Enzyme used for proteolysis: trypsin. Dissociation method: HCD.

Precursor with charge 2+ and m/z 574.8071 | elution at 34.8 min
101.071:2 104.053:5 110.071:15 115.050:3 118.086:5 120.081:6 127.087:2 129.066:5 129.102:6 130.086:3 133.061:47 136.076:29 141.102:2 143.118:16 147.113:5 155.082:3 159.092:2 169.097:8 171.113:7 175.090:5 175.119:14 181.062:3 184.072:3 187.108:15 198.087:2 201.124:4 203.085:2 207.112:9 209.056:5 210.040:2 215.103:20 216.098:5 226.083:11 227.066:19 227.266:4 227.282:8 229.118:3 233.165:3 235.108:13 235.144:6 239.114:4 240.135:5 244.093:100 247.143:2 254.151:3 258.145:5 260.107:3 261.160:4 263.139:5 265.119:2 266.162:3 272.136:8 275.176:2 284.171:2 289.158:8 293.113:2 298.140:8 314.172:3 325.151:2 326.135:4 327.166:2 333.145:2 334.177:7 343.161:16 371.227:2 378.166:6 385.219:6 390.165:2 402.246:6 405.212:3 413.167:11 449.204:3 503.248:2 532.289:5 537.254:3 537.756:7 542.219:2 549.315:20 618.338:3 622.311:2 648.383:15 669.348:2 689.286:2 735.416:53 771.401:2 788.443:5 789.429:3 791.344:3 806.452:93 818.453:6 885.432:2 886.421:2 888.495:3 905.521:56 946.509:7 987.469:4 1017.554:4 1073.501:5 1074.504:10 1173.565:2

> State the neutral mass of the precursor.
Taking the proton mass 1.00728 off the m/z and then multiplying by 2 gives 1147.600 Da.

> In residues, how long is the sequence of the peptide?
10 residues in total.

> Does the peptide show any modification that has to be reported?
No, nothing to report.

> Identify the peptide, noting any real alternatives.
DQVASVFINR
Chance of being right: 0.99
Lower-ranked matches: none

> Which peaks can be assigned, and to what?
y1 at 175.12; y3 at 402.25; y4 at 549.32; y5 at 648.38; y6 at 735.42; y7 at 806.45; y8 at 905.52; b2 at 244.09; b3 at 343.16; y2-NH3 at 272.14; y3-NH3 at 385.22; y4-NH3 at 532.29; y7-H2O at 788.44; y7-NH3 at 789.43; y8-NH3 at 888.50; b2-H2O at 226.08; b2-NH3 at 227.07; b3-H2O at 325.15; b3-NH3 at 326.14; a2 at 216.10; int. VA-CO at 143.12; int. SV-H2O at 169.10; int. VA at 171.11; int. SV at 187.11; int. FI-CO at 233.17; int. VAS-H2O at 240.14; int. VF at 247.14; int. VAS at 258.15; int. FI at 261.16; int. SVF at 334.18; int. ASVF at 405.21; Imm-Q at 101.07; Imm-F at 120.08

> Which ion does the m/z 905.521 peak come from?
For m/z 905.521, the assignment is y8: the last 8 residues (VASVFINR), charge 1+.

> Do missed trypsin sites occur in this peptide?
No, none.

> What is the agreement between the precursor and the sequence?
Referenced to the computed m/z of 574.8066, the error is +0.9 ppm.

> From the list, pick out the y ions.
y1, y3, y4, y5, y6, y7 and y8.